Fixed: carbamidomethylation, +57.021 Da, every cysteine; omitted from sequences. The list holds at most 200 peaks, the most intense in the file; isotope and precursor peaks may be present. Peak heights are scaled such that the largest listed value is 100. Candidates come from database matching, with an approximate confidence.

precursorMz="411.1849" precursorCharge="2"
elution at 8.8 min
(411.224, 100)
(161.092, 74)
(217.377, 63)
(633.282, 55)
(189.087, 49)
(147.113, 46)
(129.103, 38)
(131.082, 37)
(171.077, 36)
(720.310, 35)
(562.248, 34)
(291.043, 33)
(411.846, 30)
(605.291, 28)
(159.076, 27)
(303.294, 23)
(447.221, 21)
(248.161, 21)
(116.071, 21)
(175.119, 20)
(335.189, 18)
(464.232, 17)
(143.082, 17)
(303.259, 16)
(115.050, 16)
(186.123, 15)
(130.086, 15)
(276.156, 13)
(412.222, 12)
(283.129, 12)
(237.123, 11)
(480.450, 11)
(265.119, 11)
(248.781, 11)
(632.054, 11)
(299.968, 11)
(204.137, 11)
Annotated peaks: 129.103 y1-H2O | 130.086 y1-NH3 | 131.082 internal-SA-CO | 147.113 y1 | 159.076 internal-SA | 161.092 a2 | 171.077 b2-H2O | 189.087 b2 | 276.156 y2 | 447.221 y4 | 562.248 y5 | 633.282 y6
Interpretation: TSADGNEK, probability 0.99
Mods: none
Monoisotopic mass: 820.3563 Da
Precursor mass error: -1.3 ppm
Intensity explained: 44%
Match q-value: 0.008
Taxon: Homo sapiens
Neutral mass: 820.355 Da

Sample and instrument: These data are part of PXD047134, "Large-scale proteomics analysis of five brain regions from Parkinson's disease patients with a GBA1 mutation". Organism(s): Homo sapiens. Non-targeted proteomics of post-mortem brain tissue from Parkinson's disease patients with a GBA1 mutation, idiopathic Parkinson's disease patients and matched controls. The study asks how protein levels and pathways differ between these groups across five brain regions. Sample conditions: material: brain tissue; clinical group: idiopathic Parkinson's disease. For digestion, trypsin was used. Data were collected with HCD fragmentation on Q Exactive HF.